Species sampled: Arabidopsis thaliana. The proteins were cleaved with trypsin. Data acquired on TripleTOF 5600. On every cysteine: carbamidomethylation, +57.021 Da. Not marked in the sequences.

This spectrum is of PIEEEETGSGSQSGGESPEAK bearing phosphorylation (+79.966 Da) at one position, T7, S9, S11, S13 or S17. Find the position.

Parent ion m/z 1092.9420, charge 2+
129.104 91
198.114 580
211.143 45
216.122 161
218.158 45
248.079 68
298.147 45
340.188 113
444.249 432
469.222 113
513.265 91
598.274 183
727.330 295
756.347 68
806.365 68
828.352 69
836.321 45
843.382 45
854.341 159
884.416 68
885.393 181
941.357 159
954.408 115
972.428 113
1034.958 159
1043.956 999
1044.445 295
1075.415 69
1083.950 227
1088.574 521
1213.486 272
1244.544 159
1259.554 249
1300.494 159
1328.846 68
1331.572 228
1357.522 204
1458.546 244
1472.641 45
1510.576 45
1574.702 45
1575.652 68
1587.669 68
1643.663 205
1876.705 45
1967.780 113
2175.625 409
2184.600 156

S17 bears the modification, and the peptide is PIEEEETGSGSQSGGES(ph)PEAK. Fits S17, not S13: y(8) at 854.341 and b(13) at 1331.572. The assignment to S17 agrees with y(8) at 854.341, y(9) at 941.357 and b(13) at 1331.572, while the assignment to S11 does not. There is a fit between y(8) at 854.341, y(12) at 1213.486 and b(13) at 1331.572 and S17, and none between y(8) at 854.341, y(12) at 1213.486 and b(13) at 1331.572 and S9.

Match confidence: 0.99
Peak annotations: 129.10 = y(1)-H2O | 211.14 = b(2) | 340.19 = b(3) | 444.25 = y(4) | 469.22 = b(4) | 513.27 = y(5)-H3PO4 | 598.27 = b(5) | 756.35 = y(8)-H3PO4 | 828.35 = b(7) | 836.32 = y(8)-H2O | 843.38 = y(9)-H3PO4 | 854.34 = y(8) | 885.39 = b(8) | 941.36 = y(9) | 954.41 = b(9)-H2O | 972.43 = b(9) | 1043.96 = prec-H3PO4²⁺ | 1083.95 = prec-H2O²⁺ | 1213.49 = y(12) | 1244.54 = b(12) | 1259.55 = y(14)-H3PO4 | 1300.49 = y(13) | 1331.57 = b(13) | 1357.52 = y(14) | 1458.55 = y(15) | 1643.66 = b(17)-H3PO4